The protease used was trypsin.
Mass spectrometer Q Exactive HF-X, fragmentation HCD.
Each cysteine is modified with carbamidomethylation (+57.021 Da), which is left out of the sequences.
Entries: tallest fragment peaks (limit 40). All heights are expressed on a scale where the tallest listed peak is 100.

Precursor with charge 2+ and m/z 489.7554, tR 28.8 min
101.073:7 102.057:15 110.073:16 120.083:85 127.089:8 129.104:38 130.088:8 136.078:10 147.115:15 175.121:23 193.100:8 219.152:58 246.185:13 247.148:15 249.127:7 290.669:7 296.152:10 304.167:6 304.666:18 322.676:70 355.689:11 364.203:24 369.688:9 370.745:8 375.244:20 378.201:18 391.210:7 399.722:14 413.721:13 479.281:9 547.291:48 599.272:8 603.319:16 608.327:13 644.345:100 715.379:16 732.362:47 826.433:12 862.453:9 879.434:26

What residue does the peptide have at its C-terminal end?
The residue is lysine (K).

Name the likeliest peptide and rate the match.
1. VFENQDVK, 99%

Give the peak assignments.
{"immonium Q": 101.07, "immonium E": 102.06, "immonium F": 120.08, "y1-H2O": 129.10, "y1-NH3": 130.09, "y1": 147.12, "a2": 219.15, "y2": 246.19, "b2": 247.15, "y5": 603.32, "y6": 732.36, "y7": 879.43}
Apparently also in the isolation window: KVNHEFAPGDTVR (3+), giving y1 175.12, y3 375.24, b4 479.28, y5 547.29, b5 608.33, y6 644.35, y7 715.38, b7 826.43, y8 862.45